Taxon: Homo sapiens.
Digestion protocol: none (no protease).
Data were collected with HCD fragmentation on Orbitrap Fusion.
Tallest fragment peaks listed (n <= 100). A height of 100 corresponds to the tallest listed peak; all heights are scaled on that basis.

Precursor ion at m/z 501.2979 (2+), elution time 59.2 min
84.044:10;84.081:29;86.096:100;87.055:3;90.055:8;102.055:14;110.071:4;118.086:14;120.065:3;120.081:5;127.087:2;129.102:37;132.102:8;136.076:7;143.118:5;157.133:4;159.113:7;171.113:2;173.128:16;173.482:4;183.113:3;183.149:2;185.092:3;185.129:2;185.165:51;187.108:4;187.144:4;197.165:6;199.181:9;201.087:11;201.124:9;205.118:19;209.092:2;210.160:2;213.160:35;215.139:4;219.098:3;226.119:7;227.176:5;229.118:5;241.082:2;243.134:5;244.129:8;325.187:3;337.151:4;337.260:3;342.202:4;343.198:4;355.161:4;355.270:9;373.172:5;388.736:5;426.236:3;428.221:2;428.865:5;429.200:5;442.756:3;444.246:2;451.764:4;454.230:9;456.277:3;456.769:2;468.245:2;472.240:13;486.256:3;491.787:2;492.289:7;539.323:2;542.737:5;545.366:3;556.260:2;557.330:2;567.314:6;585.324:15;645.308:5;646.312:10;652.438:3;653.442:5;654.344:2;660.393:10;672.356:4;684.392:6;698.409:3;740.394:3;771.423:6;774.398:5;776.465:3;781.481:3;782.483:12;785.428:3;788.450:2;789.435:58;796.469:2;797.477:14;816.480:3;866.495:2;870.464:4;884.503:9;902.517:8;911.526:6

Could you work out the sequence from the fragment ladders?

Precursor at m/z 501.2979 and 2+, hence neutral mass 1000.581 Da.

Reading from the C-terminal end, the y series starts at water plus a proton (19.018):
y1 118.086: +99.068 = V
y2 205.118: +87.032 = S
y(n) 545.366: +340.248 = residues not identified by this step
y(n) 660.393: +115.027 = D
y(n) 789.435: +129.042 = E
y(n) 902.517: +113.082 = L/I
From the final y ion to the full peptide (MH+): 99.07 = V

b series, reading in from the N-terminus, initial value a proton (1.007):
b2 213.160: +212.153 = a gap that may be L/I + V (this step gives no order)
b3 342.202: +129.042 = E
b5 585.324: +243.122 = a gap that may be D + K, or R + S (this step gives no order)
b6 684.392: +99.068 = V
b7 797.477: +113.085 = L/I
b8 884.503: +87.026 = S
Subtract the last b ion from the whole peptide (MH+, less water): 99.07 = V

Between the cleavages of b 585.324 and y 545.366, by the precursor mass: 128.09 = K

Matched peptide: VLEDKVLSV. Calculated mass: 1000.580 Da. The ladders do not distinguish L from I.

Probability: 99%
Labelled peaks:
84.044  imm E-H2O
84.081  imm K-NH3
86.096  imm L/I
102.055  imm E
118.086  y1
173.128  internal LS-CO
183.113  internal LS-H2O
185.165  a2
187.108  y2-H2O
201.124  internal LS
205.118  y2
213.160  b2
215.139  internal LE-CO
243.134  internal LE
244.129  internal DK
342.202  b3
343.198  internal DKV
355.161  internal EDK-H2O
373.172  internal EDK
442.756  b8++
451.764  y8++
472.240  internal EDKV
486.256  internal LEDK
492.289  p-H2O++
545.366  y5
557.330  a5
567.314  b5-H2O
585.324  b5
660.393  y6
684.392  b6
771.423  y7-H2O
789.435  y7
797.477  b7
866.495  b8-H2O
884.503  b8
902.517  y8
Probably co-isolated: KLLPSIEEA (2+), giving y1 90.055, y2 219.098, b3 355.270, y6 645.308, b6 652.438, b7 781.481